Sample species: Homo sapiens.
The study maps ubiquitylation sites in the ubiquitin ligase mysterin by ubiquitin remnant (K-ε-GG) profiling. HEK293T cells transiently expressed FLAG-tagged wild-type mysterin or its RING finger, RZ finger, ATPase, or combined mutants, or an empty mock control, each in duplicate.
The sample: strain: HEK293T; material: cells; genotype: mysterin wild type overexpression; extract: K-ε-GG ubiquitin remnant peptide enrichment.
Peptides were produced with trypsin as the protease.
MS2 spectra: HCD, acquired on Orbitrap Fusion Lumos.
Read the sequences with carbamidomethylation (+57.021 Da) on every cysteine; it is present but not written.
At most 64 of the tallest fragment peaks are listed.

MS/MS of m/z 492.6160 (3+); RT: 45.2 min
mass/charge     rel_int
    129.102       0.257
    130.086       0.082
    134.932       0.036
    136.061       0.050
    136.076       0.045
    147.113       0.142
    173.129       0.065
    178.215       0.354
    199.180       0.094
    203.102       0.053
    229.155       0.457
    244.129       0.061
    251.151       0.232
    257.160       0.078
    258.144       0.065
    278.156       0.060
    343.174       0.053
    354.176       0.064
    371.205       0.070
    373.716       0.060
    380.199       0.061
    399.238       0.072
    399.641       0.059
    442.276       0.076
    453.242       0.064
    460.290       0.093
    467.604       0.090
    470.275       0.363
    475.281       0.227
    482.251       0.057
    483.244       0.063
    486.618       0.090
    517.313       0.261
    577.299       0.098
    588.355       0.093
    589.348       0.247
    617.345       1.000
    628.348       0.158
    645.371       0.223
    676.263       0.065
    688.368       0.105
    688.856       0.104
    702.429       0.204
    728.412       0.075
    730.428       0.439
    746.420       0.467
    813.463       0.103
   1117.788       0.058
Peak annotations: y1 +K 147.113, y3 +K[GG]Q 517.313, y4 +Q 645.371, y5 +T 746.420, y5^2+ 373.716, b3 +RLE 399.238, b4 +A 470.275, b5 +F 617.345, b6 +L 730.428, y1-H2O 129.102, y1-NH3 130.086, y2-H2O 257.160, y2-NH3 258.144, y4-NH3 628.348, y5-H2O 728.412, b7-H2O 813.463, a5 589.348, prec-H2O^3+ 486.618, internal QK[GG] 371.205
Putative peptide: RLEAFLTQK[GG]QK
Confidence in the match: 99%
PTMs: a diglycine remnant of ubiquitin on K9; Theoretical neutral mass: 1474.8256 Da; Mass error: +0.4 ppm; Bond coverage: 7 of 10; Protein's organism: Homo sapiens; Measured neutral mass: 1474.826 Da